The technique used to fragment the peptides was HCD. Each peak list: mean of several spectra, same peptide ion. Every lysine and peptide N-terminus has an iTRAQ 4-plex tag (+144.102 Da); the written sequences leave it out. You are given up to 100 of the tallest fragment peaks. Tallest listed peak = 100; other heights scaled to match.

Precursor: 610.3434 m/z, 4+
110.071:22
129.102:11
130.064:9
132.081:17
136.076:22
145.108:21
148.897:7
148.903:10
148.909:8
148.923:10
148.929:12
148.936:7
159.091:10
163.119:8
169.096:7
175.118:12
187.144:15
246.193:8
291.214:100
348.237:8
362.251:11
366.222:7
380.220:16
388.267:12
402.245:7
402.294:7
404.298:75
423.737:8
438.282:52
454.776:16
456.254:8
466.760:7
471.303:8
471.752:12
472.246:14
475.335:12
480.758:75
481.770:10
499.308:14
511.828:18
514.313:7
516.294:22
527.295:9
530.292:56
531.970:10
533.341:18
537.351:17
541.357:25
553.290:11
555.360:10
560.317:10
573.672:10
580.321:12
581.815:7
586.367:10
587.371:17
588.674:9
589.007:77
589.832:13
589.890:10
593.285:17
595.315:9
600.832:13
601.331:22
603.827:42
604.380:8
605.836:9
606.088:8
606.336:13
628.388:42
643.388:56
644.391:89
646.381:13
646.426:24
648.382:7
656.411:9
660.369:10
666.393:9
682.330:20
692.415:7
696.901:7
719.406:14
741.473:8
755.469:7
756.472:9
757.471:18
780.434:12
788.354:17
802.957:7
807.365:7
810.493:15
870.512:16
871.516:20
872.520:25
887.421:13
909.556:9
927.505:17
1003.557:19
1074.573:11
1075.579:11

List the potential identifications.
KNNNSNVFIYNTLSHLK
ID confidence: 0.99
Competing matches: none in contention

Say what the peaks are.
110.071: Imm-H, 136.076: Imm-Y, 145.108: tag ion, 291.214: y(1), 380.220: b(4)++, 404.298: y(2), 423.737: b(5)++, 471.752: b(6)-H2O++, 472.246: b(6)-NH3++, 480.758: b(6)++, 530.292: b(7)++, 541.357: y(3), 560.317: y(8)++, 595.315: b(8)-NH3++, 603.827: b(8)++, 605.836: p-H2O++++, 606.088: p-NH3++++, 606.336: p-NH3++++ iso1, 628.388: y(4), 660.369: b(9)++, 741.473: y(5), 1074.573: b(16)++

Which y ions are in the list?
y1, y2, y3, y4, y5 and y8.

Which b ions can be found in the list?
b4, b5, b6, b7, b8, b9 and b16.

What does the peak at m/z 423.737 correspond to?
The identity of the m/z 423.737 peak is b(5)++: the first 5 residues (KNNNS), charge 2+.